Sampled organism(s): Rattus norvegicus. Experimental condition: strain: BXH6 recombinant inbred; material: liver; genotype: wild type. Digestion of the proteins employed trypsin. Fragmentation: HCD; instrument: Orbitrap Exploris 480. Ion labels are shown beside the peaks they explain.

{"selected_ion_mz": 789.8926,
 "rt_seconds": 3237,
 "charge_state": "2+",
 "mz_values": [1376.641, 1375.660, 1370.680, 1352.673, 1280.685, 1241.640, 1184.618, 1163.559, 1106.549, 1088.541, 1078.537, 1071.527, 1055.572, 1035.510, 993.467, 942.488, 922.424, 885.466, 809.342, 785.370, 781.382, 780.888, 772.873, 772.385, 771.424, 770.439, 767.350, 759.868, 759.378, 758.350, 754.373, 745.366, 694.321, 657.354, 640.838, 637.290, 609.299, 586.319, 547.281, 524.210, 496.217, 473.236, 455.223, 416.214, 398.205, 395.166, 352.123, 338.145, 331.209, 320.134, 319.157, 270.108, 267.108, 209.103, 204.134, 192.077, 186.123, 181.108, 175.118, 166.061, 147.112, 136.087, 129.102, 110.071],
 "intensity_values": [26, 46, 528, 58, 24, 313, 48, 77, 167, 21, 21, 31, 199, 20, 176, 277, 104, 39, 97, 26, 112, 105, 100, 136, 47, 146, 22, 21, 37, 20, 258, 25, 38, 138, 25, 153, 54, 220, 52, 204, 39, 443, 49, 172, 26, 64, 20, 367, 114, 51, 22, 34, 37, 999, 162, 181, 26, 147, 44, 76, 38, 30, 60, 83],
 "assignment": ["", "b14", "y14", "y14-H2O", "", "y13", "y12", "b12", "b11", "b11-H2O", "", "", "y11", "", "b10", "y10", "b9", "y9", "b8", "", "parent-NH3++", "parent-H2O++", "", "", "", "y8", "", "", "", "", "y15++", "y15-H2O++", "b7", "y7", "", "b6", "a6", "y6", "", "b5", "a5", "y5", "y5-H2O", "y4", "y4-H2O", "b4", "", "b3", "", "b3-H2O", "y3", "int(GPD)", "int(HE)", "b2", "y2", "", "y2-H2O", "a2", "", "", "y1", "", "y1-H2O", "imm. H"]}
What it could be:
1. AHEGEIGDLALGPDGK	99%
Modified residues: none | Elemental formula: C67H107N19O25 | Error: +1.3 ppm | Bond coverage: 15 of 15 | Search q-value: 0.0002 | Precursor neutral mass: 1577.771 Da | Residues whose order the peaks leave open: none